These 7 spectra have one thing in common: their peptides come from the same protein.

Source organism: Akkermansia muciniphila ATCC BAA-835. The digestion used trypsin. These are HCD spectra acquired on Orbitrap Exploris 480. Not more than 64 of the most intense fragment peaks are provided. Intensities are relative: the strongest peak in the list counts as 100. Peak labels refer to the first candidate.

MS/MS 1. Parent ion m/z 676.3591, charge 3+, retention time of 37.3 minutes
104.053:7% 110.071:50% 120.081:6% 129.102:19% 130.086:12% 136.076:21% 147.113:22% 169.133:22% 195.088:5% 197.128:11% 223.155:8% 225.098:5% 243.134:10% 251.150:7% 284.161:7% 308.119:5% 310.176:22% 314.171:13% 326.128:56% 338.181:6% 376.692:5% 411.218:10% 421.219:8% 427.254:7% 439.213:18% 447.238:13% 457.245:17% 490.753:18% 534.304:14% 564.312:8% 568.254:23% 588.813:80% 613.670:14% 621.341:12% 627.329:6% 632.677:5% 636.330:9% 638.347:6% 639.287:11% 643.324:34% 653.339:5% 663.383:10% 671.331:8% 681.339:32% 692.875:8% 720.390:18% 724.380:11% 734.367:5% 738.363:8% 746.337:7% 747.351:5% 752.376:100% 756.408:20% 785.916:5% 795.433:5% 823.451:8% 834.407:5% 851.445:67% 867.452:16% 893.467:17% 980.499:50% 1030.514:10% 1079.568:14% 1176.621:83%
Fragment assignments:
ion	m/z
b7	752.376
y9	1176.621
y9++	588.813
b8	851.445
b3	326.128
imm(H)	110.071
y7	980.499
y4	643.324
b6	681.339
b5	568.254
y1	147.113
internal VP-CO	169.133
y2	310.176
imm(Y)	136.076
y5	756.408
y1-H2O	129.102
y7++	490.753
b4	439.213
y6	893.467
y3	457.245
y8	1079.568
y15+++	613.670
internal PVSHI	534.304
internal ELA	314.171
y6++	447.238
y1-NH3	130.086
internal VP	197.128
a7	724.380
a4	411.218
internal IE	243.134
b12++	636.330
b13++	692.875
internal PVSH	421.219
internal HI-CO	223.155
a8	823.451
internal HI	251.150
internal PVS	284.161
internal IELA	427.254
imm(M)	104.053
y10++	638.347
b12-H2O++	627.329
internal SHI	338.181
imm(F)	120.081
b7++	376.692
a6	653.339
internal GH	195.088
b14++	785.916
b7-H2O	734.367
internal SH	225.098
b3-H2O	308.119
y16+++	632.677
What it could be:
  MGHIELAVPVSHIWFYK	99%

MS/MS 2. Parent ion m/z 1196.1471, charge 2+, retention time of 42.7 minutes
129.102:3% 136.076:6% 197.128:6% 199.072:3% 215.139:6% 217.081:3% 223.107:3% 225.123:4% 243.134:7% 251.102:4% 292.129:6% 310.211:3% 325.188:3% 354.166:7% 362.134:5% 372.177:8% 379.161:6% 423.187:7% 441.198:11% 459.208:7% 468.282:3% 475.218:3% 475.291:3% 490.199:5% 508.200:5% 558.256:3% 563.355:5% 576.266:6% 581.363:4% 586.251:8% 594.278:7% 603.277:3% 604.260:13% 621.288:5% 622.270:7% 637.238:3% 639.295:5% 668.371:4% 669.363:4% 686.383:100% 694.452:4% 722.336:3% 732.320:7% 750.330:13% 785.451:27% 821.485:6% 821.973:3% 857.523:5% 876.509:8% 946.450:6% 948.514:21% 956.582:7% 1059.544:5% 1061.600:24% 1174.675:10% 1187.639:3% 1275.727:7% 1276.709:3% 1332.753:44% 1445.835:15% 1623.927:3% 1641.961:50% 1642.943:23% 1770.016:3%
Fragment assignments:
ion	m/z
y7	686.383
y16	1641.961
y13	1332.753
y8	785.451
y10	1061.600
y9	948.514
y14	1445.835
b5-H2O	604.260
b6	750.330
b4-H2O	441.198
y11	1174.675
b3	372.177
y17-H2O++	876.509
b4	459.208
y12	1275.727
b5	622.270
b6-H2O	732.320
b3-H2O	354.166
b2	243.134
a5	594.278
imm(Y)	136.076
internal YQ	292.129
y16++	821.485
internal SYQ	379.161
internal PV	197.128
b8	946.450
a2	215.139
b9	1059.544
internal ESYQ	508.200
b2-H2O	225.123
y7-H2O	668.371
y7-NH3	669.363
internal SY	251.102
internal PVIGTI	581.363
internal SY-CO	223.107
internal ES	217.081
internal QPV	325.188
y17	1770.016
a6	722.336
y5	475.291
internal ES-H2O	199.072
precursor-NH3++	1187.639
internal PVIGT	468.282
internal PVI	310.211
y1-H2O	129.102
What it could be:
  ELESYQPVIGTILYVPNGGTIK	99%

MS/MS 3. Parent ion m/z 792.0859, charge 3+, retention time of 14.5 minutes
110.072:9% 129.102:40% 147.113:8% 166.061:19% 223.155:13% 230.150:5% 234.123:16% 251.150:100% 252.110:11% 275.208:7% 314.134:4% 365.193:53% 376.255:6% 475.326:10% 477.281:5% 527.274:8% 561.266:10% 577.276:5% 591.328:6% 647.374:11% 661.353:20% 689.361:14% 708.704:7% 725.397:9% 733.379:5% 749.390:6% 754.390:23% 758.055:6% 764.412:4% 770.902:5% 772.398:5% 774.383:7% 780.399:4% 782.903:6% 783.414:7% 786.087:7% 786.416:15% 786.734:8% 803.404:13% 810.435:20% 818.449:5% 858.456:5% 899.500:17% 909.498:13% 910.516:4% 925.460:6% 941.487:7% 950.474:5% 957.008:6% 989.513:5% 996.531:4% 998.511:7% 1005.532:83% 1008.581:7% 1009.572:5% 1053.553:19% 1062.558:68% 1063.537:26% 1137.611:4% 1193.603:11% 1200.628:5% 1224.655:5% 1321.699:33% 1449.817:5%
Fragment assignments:
ion	m/z
b2	251.150
y18++	1005.532
y19++	1062.558
b3	365.193
y1-H2O	129.102
y12	1321.699
y20+++	754.390
y7	810.435
y12++	661.353
b9	1053.553
y16++	899.500
precursor-NH3+++	786.416
internal PDYGKK	689.361
y8	909.498
a2	223.155
internal HN	252.110
y6	647.374
y4	475.326
internal PDYGK	561.266
y13++	725.397
imm(H)	110.072
b9++	527.274
y1	147.113
y19+++	708.704
y9	1008.581
precursor-H2O+++	786.087
y2	275.208
b14++	782.903
b8	925.460
y3	376.255
y17++	957.008
y11	1224.655
b13++	733.379
b17++	950.474
internal TK	230.150
b5	577.276
y13	1449.817
internal YGKK	477.281
y18-H2O++	996.531
y10	1137.611
internal PSE	314.134
What it could be:
  LHNPDYGKKPSEVVYGDVTKK	99%

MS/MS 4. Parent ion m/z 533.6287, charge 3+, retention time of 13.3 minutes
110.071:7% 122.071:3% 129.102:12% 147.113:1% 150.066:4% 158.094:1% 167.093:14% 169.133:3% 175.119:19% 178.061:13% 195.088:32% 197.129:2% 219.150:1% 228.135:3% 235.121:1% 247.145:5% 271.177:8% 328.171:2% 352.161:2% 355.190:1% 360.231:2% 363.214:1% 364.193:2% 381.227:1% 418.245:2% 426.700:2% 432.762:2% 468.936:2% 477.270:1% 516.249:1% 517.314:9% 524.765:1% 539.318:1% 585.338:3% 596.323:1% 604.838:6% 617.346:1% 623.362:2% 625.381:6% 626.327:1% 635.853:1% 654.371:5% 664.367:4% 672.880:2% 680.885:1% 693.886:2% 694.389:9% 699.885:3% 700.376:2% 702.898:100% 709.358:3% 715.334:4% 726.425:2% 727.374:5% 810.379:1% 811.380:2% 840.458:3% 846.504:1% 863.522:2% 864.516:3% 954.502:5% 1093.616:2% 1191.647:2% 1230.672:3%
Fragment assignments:
ion	m/z
y12++	702.898
b2	195.088
y1	175.119
a2	167.093
imm(H)	110.071
y10++	604.838
y11++	654.371
internal PV-CO	169.133
internal LN	228.135
y12-H2O++	693.886
y5	623.362
internal PV	197.129
y12+++	468.936
y10-NH3	1191.647
internal PVM	328.171
y9++	539.318
internal HP	235.121
y1-NH3	158.094
y10-NH3++	596.323
What it could be:
  GHPVMLNRAPTLHR	99%

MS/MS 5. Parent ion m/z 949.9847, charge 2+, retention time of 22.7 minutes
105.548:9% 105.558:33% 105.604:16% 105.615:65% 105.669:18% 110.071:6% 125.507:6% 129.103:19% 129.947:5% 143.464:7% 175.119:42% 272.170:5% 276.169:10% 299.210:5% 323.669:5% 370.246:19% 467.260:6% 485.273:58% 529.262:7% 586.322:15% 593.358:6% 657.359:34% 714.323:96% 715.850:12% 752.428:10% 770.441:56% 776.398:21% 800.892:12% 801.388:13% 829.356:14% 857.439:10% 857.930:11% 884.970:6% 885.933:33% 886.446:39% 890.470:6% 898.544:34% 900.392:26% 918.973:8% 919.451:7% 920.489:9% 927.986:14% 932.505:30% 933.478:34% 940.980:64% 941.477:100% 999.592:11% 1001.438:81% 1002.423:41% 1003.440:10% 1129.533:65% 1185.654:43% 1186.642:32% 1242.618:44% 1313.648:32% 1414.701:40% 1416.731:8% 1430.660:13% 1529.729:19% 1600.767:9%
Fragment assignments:
ion	m/z
precursor-NH3++	941.477
y6	714.323
y9	1001.438
y10	1129.533
precursor-H2O++	940.980
b5	485.273
b8	770.441
y11	1242.618
b12	1185.654
y1	175.119
y13	1414.701
b9	898.544
b7	657.359
y17++	885.933
y12	1313.648
y8	900.392
y14	1529.729
b4	370.246
b6	586.322
y7	829.356
y15++ isotope	801.388
y15++	800.892
b10	999.592
y2	276.169
y16++	857.439
b8-H2O	752.428
y15	1600.767
b5-H2O	467.260
b3	299.210
What it could be:
  KGLADTALKTADSGYMTR	99%

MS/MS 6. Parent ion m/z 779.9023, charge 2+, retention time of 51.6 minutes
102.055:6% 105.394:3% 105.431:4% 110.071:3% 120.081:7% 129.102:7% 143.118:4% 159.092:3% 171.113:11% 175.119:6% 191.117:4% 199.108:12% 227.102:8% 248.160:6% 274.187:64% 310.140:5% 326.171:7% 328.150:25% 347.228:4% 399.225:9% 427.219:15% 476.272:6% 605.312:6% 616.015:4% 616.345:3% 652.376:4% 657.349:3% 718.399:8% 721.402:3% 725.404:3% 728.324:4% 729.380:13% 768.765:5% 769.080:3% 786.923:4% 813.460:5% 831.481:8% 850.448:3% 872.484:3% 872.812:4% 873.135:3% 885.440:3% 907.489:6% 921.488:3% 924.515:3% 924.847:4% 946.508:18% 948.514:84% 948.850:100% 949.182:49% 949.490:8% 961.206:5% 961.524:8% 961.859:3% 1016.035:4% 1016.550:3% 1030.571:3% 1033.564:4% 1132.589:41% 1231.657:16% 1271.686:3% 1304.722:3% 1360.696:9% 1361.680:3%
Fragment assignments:
ion	m/z
y9	1132.589
b3	328.150
y8	946.508
y10	1231.657
b4	427.219
y12++	729.380
b2	199.108
a2	171.113
a4	399.225
y11	1360.696
y6	718.399
y7	831.481
internal PEV	326.171
y1-H2O	129.102
y2	248.160
imm(E)	102.055
y5	605.312
y4	476.272
b3-H2O	310.140
b6	728.324
y3	347.228
imm(W)	159.092
What it could be:
  TPEVWDILEEVTK	99%

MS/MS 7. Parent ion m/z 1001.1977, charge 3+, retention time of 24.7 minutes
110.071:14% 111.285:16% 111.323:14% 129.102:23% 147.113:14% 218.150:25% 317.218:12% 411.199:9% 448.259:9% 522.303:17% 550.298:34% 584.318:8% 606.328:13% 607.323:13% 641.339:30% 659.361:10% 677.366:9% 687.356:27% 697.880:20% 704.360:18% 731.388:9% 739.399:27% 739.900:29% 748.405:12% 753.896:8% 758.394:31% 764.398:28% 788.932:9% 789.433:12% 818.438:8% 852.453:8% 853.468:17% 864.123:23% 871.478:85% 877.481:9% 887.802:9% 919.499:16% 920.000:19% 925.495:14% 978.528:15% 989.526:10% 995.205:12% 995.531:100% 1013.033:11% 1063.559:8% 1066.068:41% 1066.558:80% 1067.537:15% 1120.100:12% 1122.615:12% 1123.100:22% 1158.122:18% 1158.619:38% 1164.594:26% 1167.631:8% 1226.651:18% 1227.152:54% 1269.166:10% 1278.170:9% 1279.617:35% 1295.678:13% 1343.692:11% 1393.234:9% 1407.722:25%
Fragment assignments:
ion	m/z
precursor-NH3+++	995.531
b8	871.478
b25++	1227.152
y24++ isotope	1158.619
y13	1279.617
b5	550.298
b7	758.394
b13++	641.339
b15-H2O++ isotope	739.900
y8	764.398
b6	687.356
b15-H2O++	739.399
y12	1164.594
y14	1407.722
y2	218.150
y1-H2O	129.102
b14++	697.880
b18++ isotope	920.000
y24++	1158.122
y25++	1226.651
y14++	704.360
a5	522.303
b8-H2O	853.468
b18++	919.499
y10	978.528
imm(H)	110.071
y1	147.113
y6	606.328
y3	317.218
b16-NH3++	789.433
b15++	748.405
y7-H2O	659.361
b16-H2O++	788.932
y9	877.481
y7	677.366
internal PAGAN	411.199
y4	448.259
y17-NH3++	852.453
b12	1167.631
y15++	753.896
b12++	584.318
What it could be:
  EVLAHHAIPAGANLTVKDGETISAGTMVAK	99%

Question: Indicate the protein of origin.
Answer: DNA-directed RNA polymerase subunit beta' (rpoC, B2UQY1).

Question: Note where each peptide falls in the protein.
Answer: MGHIELAVPVSHIWFYK (105-121), TPEVWDILEEVTK (409-421), GHPVMLNRAPTLHR (422-435), LHNPDYGKKPSEVVYGDVTKK (561-581), KGLADTALKTADSGYMTR (783-800), ELESYQPVIGTILYVPNGGTIK (994-1015), EVLAHHAIPAGANLTVKDGETISAGTMVAK (1084-1113).

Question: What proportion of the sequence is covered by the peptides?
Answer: 135 of 1398 residues covered (10%).